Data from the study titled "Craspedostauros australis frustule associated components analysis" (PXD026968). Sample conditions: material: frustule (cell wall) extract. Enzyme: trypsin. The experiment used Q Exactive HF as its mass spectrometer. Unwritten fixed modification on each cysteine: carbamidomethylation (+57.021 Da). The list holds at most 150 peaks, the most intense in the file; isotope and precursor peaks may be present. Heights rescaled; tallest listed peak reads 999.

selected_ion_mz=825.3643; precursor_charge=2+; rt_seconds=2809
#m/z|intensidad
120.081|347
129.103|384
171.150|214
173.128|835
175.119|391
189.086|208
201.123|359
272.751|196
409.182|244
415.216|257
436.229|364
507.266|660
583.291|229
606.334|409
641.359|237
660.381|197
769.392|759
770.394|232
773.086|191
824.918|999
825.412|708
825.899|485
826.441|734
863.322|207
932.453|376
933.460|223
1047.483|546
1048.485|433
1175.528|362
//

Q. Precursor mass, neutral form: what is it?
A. 1648.714 Da, which is the difference m/z − 1.00728 multiplied by 2.

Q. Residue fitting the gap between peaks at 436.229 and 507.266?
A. The distance between the peaks is 71.037, which fits the residue mass of alanine (A), 71.037.

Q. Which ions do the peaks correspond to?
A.
y_1 +R: 175.119
y_3 +FN: 436.229
y_4 +A: 507.266
y_5 +V: 606.334
y_6 +Y: 769.392
y_7 +Y: 932.453
y_8 +D: 1047.483
y_9 +Q: 1175.528
b_8-H2O: 863.322
a_2: 189.086
immonium F: 120.081
y_6 isotope: 770.394
y_7 isotope: 933.460
y_8 isotope: 1048.485

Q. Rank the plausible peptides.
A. DTGNSQDYYVAFNR
Reliability: near certain, 99%

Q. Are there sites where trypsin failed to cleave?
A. The peptide contains none.

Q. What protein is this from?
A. Uncharacterized protein (CAUS1442_LOCUS2442, A0A7R9ZK29), residues 15 to 28.

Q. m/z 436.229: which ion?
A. m/z: 436.229 | Ion: y_3 | Description: the last 3 residues (FNR), charge 1+

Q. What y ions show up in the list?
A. y1, y3, y4, y5, y6, y7, y8 and y9.